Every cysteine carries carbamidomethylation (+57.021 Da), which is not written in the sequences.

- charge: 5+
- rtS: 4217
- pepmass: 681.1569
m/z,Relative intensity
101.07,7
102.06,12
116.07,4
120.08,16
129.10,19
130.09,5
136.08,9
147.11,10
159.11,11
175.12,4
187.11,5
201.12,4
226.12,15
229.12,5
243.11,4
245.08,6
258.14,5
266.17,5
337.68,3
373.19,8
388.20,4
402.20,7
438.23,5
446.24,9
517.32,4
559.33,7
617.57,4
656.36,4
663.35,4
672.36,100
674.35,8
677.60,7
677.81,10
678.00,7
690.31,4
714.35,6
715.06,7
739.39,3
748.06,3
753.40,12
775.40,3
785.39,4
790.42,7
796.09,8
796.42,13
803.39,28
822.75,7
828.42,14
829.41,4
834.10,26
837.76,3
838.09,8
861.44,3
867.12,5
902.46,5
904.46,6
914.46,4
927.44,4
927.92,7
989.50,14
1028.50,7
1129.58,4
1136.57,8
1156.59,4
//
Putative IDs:
1) M(+15.99)KGLIDEVNQDFTNRINKLKNSLFEYQK (0.99)
Modified residues: oxidation on M1; Monoisotopic mass: 3400.7449 Da; Error: +0.9 ppm; Explained intensity: 44%; Taxon: Homo sapiens; Order not fixed by the main ion series: M1-L4, F12-L19, S22-L23, F24-E25, Y26-Q27
Identified fragments:
101.07	imm. Q
102.06	imm. E
120.08	imm. F
129.10	y1-H2O
130.09	y1-NH3
136.08	imm. Y
147.11	y1
258.14	y2-NH3
337.68	b6++
402.20	b7++
438.23	y3
446.24	b4
559.33	b5
656.36	b6-H2O
674.35	b6
714.35	y5
715.06	y17+++
753.40	y18+++
775.40	a7
785.39	b7-H2O
796.09	y19+++
803.39	b7
834.10	y20+++
867.12	y21+++
902.46	b8
914.46	y7
1028.50	y8
1129.58	y18++
1156.59	y9

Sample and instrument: Sample organism: Homo sapiens. Sample details: material: ejaculated spermatozoa. The proteins were cleaved with trypsin. Method used for fragmentation: HCD.